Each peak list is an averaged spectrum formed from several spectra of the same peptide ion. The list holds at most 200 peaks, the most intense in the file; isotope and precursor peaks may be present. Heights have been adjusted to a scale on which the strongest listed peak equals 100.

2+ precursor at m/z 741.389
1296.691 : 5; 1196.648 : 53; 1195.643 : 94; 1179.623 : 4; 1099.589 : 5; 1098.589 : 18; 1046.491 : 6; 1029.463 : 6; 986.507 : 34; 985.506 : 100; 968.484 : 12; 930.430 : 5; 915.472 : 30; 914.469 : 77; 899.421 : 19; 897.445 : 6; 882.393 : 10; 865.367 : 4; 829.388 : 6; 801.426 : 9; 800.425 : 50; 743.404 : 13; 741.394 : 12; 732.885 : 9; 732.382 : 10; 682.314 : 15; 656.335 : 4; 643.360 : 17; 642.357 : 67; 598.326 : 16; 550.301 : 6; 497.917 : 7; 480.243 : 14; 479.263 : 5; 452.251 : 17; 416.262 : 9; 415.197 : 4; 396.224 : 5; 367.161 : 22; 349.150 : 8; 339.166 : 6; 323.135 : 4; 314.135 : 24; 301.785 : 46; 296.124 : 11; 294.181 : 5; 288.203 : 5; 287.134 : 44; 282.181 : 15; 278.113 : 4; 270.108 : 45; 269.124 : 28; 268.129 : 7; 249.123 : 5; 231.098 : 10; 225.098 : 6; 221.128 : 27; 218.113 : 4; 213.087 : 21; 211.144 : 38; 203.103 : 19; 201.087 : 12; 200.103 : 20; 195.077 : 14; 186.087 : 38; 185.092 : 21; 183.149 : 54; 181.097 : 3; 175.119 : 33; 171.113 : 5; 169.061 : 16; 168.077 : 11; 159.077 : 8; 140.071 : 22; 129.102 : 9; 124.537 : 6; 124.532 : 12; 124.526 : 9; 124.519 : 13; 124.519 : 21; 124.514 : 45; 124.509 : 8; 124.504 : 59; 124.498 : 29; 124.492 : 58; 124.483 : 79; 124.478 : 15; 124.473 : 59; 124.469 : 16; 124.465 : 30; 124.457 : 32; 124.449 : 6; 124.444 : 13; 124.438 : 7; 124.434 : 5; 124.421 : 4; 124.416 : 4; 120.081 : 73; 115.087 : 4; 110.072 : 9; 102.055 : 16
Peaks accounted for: 102.055 is immonium E | 168.077 is b2-H2O | 169.061 is b2-NH3 | 175.119 is y1 | 186.087 is b2 | 269.124 is b3-H2O | 270.108 is b3-NH3 | 282.181 is internal-PLA | 287.134 is b3 | 288.203 is y2 | 367.161 is b4-NH3 | 396.224 is internal-PLAN | 416.262 is y3 | 479.263 is b5-H2O | 480.243 is b5-NH3 | 550.301 is b6-H2O | 598.326 is y11^2+ | 642.357 is y5 | 643.360 is y5 M+1 | 732.382 is prec-H2O^2+ | 732.885 is prec-H2O^2+ M+1 | 741.394 is prec^2+ | 743.404 is y6 | 800.425 is y7 | 801.426 is y7 M+1 | 897.445 is y8-NH3 | 914.469 is y8 | 915.472 is y8 M+1 | 968.484 is y9-NH3 | 985.506 is y9 | 986.507 is y9 M+1 | 1098.589 is y10 | 1099.589 is y10 M+1 | 1195.643 is y11 | 1196.648 is y11 M+1 | 1296.691 is y12
Candidate peptides:
1) QGTPLANGTPEQIR, very strong
Modified residues: none
Elemental formula: C62H104N20O22
Calculated monoisotopic mass: 1480.7634 Da
Explained intensity: 46%
Organism: Escherichia coli
Stretches of unproven order: Q1-G2, P10-E11

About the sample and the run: The sample derives from Escherichia coli. Spectra were acquired by HCD fragmentation.